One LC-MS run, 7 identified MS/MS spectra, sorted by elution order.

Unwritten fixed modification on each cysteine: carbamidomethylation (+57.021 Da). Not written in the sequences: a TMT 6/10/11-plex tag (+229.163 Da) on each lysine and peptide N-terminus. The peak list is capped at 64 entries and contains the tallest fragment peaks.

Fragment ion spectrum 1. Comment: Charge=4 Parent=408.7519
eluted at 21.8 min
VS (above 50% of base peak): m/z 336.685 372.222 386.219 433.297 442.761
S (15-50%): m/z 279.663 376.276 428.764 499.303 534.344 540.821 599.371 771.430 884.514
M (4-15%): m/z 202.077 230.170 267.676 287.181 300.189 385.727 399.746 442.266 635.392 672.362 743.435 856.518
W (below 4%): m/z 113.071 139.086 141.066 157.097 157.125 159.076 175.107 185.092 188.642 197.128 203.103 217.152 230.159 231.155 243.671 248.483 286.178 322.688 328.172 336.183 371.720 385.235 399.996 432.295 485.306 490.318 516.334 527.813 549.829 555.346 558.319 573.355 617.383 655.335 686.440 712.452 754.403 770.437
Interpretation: RGDNVIITTGK (0.99)
Calculated monoisotopic mass: 1630.9772 Da | Protein match: Large ribosomal subunit protein uL24 (rplX, A0A1Z3W7E4) | Position in protein: 8-18 | Stretches of unproven order: R1-D3
Peak identities: 376.28 [y1], 188.64 [y1 2+], 433.30 [y2], 217.15 [y2 2+], 534.34 [y3], 267.68 [y3 2+], 635.39 [y4], 558.32 [b3], 279.66 [b3 2+], 672.36 [b4], 336.69 [b4 2+], 771.43 [b5], 386.22 [b5 2+], 884.51 [b6], 442.76 [b6 2+], 499.30 [b7 2+], 549.83 [b8 2+], 516.33 [y3-H2O], 617.38 [y4-H2O], 655.34 [b4-NH3], 328.17 [b4-NH3 2+], 754.40 [b5-NH3], 540.82 [b8-H2O 2+], 743.44 [a5], 856.52 [a6], 141.07 [TG-H2O internal], 159.08 [TG internal], 175.11 [TT-CO internal], 185.09 [TT-H2O internal], 203.10 [TT internal], 230.17 [cleaved tag]

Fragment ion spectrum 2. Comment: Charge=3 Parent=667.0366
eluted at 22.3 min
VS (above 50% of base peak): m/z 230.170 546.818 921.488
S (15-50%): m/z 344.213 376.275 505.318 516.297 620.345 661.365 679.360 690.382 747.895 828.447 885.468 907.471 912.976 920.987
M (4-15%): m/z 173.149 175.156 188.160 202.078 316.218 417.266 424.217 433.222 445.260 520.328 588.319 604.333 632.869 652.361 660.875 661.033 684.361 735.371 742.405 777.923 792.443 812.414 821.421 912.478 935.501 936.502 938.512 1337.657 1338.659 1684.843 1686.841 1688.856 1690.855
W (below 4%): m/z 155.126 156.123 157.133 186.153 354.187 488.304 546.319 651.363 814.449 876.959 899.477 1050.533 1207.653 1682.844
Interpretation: NTAYLDKDDEK (0.99)
Calculated monoisotopic mass: 1998.0878 Da | Stretches of unproven order: none
Peak identities: 376.28 [y1], 505.32 [y2], 620.35 [y3], 735.37 [y4], 546.82 [y5 2+], 1207.65 [y6], 604.33 [y6 2+], 660.88 [y7 2+], 742.41 [y8 2+], 777.92 [y9 2+], 828.45 [y10 2+], 344.21 [b1], 445.26 [b2], 516.30 [b3], 679.36 [b4], 792.44 [b5], 907.47 [b6], 632.87 [b7 2+], 690.38 [b8 2+], 747.90 [b9 2+], 812.41 [b10 2+], 652.36 [y7-NH3 2+], 316.22 [a1], 417.27 [a2], 488.30 [a3], 651.36 [a4], 661.03 [parent-H2O 3+], 661.37 [parent-NH3 3+], 588.32 [DKD internal], 230.17 [cleaved tag]

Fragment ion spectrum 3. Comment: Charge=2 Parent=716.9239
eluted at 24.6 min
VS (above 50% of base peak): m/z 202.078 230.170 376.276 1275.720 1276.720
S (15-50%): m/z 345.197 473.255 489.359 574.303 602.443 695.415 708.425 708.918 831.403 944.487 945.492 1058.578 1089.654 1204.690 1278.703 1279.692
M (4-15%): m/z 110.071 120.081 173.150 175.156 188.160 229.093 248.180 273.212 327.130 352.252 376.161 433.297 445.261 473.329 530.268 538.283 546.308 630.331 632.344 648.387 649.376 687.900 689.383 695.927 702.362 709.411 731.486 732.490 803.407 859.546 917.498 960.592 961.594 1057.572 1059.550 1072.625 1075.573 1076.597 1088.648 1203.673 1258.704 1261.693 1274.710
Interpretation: DQTQELIK (0.99)
Calculated monoisotopic mass: 1431.8339 Da | Stretches of unproven order: none
Peak identities: 376.28 [y1], 489.36 [y2], 602.44 [y3], 731.49 [y4], 859.55 [y5], 960.59 [y6], 1088.65 [y7], 345.20 [b1], 473.26 [b2], 574.30 [b3], 702.36 [b4], 831.40 [b5], 944.49 [b6], 1057.57 [b7], 445.26 [a2], 546.31 [a3], 803.41 [a5], 230.17 [cleaved tag]

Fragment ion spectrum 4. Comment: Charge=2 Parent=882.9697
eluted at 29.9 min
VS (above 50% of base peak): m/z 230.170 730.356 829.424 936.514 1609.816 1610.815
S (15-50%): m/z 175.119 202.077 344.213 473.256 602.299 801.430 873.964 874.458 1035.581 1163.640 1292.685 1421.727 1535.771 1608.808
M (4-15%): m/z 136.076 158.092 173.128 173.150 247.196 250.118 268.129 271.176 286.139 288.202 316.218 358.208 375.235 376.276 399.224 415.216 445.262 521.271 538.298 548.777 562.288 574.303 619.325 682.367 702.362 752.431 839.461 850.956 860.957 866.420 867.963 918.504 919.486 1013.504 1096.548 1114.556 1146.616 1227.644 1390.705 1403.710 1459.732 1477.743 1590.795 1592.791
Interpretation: NEEQVPSTLYSIR (0.99)
Calculated monoisotopic mass: 1763.9257 Da | Stretches of unproven order: none
Peak identities: 175.12 [y1], 288.20 [y2], 375.24 [y3], 538.30 [y4], 752.43 [y6], 839.46 [y7], 936.51 [y8], 1035.58 [y9], 1163.64 [y10], 1292.69 [y11], 1421.73 [y12], 344.21 [b1], 473.26 [b2], 602.30 [b3], 730.36 [b4], 829.42 [b5], 1013.50 [b7], 1114.56 [b8], 1227.64 [b9], 1390.71 [b10], 1477.74 [b11], 158.09 [y1-NH3], 271.18 [y2-NH3], 358.21 [y3-NH3], 521.27 [y4-NH3], 918.50 [y8-H2O], 919.49 [y8-NH3], 1146.62 [y10-NH3], 1403.71 [y12-H2O], 702.36 [y12-H2O 2+], 1096.55 [b8-H2O], 1459.73 [b11-H2O], 316.22 [a1], 445.26 [a2], 574.30 [a3], 801.43 [a5], 873.96 [parent-H2O 2+], 874.46 [parent-NH3 2+], 268.13 [PST-H2O internal], 286.14 [PST internal], 399.22 [PSTL internal], 562.29 [PSTLY internal], 136.08 [immonium Y], 230.17 [cleaved tag]

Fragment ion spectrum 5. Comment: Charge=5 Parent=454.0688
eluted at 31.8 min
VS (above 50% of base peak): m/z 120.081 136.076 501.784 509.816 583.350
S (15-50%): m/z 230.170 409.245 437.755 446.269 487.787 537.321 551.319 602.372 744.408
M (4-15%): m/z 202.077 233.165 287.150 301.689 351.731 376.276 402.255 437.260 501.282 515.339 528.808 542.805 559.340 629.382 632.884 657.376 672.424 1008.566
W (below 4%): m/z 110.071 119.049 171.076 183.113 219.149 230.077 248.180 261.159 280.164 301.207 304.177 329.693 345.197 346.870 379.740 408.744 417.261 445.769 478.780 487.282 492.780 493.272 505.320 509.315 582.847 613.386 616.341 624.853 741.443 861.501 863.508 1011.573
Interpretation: DKDGQVFLFRPEK (0.99)
Calculated monoisotopic mass: 2265.3090 Da | Stretches of unproven order: L8-F9
Peak identities: 376.28 [y1], 505.32 [y2], 602.37 [y3], 301.69 [y3 2+], 379.74 [y4 2+], 509.82 [y6 2+], 583.35 [y7 2+], 632.88 [y8 2+], 345.20 [b1], 351.73 [b2 2+], 409.25 [b3 2+], 437.76 [b4 2+], 501.78 [b5 2+], 551.32 [b6 2+], 624.85 [b7 2+], 741.44 [y4-NH3], 492.78 [b5-H2O 2+], 493.27 [b5-NH3 2+], 542.81 [b6-NH3 2+], 616.34 [b7-NH3 2+], 233.17 [FL-CO internal], 261.16 [FL internal], 304.18 [FR internal], 417.26 [LFR internal], 120.08 [immonium F], 230.17 [cleaved tag]

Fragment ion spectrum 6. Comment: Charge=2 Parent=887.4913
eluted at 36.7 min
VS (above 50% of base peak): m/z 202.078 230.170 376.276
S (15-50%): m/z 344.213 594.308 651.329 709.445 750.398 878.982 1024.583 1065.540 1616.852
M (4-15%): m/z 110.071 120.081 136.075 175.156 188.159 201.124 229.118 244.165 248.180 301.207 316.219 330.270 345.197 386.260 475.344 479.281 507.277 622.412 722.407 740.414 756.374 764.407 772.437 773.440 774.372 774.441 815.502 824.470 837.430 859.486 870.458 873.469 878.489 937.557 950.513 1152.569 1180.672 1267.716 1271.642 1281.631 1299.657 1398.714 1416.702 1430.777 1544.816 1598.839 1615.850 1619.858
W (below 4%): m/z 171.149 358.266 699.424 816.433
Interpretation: NYSGVSLDSFVK (0.99)
Calculated monoisotopic mass: 1772.9714 Da | Stretches of unproven order: none
Peak identities: 376.28 [y1], 475.34 [y2], 622.41 [y3], 709.45 [y4], 824.47 [y5], 937.56 [y6], 1024.58 [y7], 1180.67 [y9], 1267.72 [y10], 1430.78 [y11], 344.21 [b1], 507.28 [b2], 594.31 [b3], 651.33 [b4], 750.40 [b5], 837.43 [b6], 950.51 [b7], 1065.54 [b8], 1152.57 [b9], 1398.71 [b11], 358.27 [y1-H2O], 1281.63 [b10-H2O], 316.22 [a1], 479.28 [a2], 722.41 [a5], 878.49 [parent-H2O 2+], 878.98 [parent-NH3 2+], 201.12 [SL internal], 229.12 [LD internal], 120.08 [immonium F], 136.08 [immonium Y], 230.17 [cleaved tag]

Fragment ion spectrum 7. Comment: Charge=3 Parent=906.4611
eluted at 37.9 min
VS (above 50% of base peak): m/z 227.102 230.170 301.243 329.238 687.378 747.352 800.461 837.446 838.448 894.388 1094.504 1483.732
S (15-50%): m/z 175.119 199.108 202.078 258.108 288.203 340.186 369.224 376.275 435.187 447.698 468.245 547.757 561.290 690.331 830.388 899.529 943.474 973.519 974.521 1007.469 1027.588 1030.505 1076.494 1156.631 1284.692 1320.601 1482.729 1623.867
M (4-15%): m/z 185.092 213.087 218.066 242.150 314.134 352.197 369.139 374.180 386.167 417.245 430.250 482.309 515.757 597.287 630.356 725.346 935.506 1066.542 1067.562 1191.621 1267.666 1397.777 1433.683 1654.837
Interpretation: EAMEGM[Oxidation]LSPEIQEQVIGNVEIR (0.99)
Calculated monoisotopic mass: 2716.3615 Da | Stretches of unproven order: E1-A2, P9-E10, N18-V19
Peak identities: 175.12 [y1], 288.20 [y2], 417.25 [y3], 630.36 [y5], 687.38 [y6], 800.46 [y7], 899.53 [y8], 1027.59 [y9], 1156.63 [y10], 1284.69 [y11], 1397.78 [y12], 1623.87 [y14], 430.25 [b2], 561.29 [b3], 690.33 [b4], 747.35 [b5], 894.39 [b6], 1007.47 [b7], 1094.50 [b8], 1320.60 [b10], 1433.68 [b11], 1267.67 [y11-NH3], 830.39 [b6-CH4SO], 943.47 [b7-CH4SO], 1030.51 [b8-CH4SO], 1076.49 [b8-H2O], 185.09 [SP internal], 199.11 [PE-CO internal], 227.10 [PE internal], 242.15 [IQ internal], 258.11 [QE internal], 314.13 [SPE internal], 340.19 [PEI internal], 386.17 [QEQ internal], 468.25 [PEIQ internal], 597.29 [PEIQE internal], 725.35 [PEIQEQ internal], 230.17 [cleaved tag]
Looks chimeric with: VPFGDIDPEEIPPR/2 at m/z 905.48, with 369.22 [y3], 482.31 [y4], 837.45 [y7], 973.52 [b7]

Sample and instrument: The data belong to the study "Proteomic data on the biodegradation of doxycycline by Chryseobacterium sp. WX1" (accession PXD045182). Material from Chryseobacterium sp. P567 was analysed. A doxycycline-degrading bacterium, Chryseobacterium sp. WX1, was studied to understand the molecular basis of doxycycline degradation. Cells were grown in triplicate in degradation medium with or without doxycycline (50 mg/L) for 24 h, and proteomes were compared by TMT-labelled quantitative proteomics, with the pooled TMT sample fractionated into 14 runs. Cells lysed in 8 M urea/1% SDS with sonication, BCA quantified, reduced, alkylated, digested; peptides TMT-labelled, pooled, fractionated by high-pH C18 UPLC; fractions analysed on Orbitrap Exploris 480. Conditions of this sample: strain: WX1; material: cells; time: 24 h; medium: doxycycline degradation medium. Proteins were digested with trypsin. The spectra come from Orbitrap Exploris 480, and fragmentation was by HCD.